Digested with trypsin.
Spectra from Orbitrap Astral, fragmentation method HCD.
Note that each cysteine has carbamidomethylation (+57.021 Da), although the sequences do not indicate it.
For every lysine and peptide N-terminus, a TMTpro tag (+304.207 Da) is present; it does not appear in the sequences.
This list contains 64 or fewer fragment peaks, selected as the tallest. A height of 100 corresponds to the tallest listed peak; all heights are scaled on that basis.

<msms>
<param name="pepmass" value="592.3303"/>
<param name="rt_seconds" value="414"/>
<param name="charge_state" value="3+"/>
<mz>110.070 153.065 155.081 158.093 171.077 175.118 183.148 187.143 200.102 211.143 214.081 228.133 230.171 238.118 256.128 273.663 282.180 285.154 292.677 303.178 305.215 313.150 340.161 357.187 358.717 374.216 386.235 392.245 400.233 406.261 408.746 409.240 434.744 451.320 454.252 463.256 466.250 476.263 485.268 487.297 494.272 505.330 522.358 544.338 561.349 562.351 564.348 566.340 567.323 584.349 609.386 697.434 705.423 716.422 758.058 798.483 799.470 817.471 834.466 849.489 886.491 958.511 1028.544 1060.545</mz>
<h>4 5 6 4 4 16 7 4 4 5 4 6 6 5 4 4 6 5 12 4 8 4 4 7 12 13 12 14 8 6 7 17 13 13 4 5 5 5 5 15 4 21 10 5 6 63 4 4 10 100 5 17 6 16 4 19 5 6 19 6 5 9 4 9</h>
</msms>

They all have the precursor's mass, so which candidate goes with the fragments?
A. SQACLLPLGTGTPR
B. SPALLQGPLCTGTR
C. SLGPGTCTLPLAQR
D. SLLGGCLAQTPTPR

(C)
How many b and y ions match? 2 for A, 2 for B, 14 for C and 3 for D.

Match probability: 99%
Fragment ions: 175.118 y1 | 303.178 y2 | 374.216 y3 | 487.297 y4 | 584.349 y5 | 292.677 y5 2+ | 697.434 y6 | 798.483 y7 | 958.511 y8 | 392.245 b1 | 505.330 b2 | 562.351 b3 | 716.422 b5 | 817.471 b6 | 158.093 y1-NH3 | 357.187 y3-NH3 | 567.323 y5-NH3 | 544.338 b3-H2O | 1060.545 b8-H2O | 155.081 GP internal | 183.148 LP-CO internal | 200.102 AQ internal | 211.143 LP internal | 238.118 PGT-H2O internal | 256.128 PGT internal | 282.180 PLA internal | 313.150 GPGT internal | 305.215 intact tag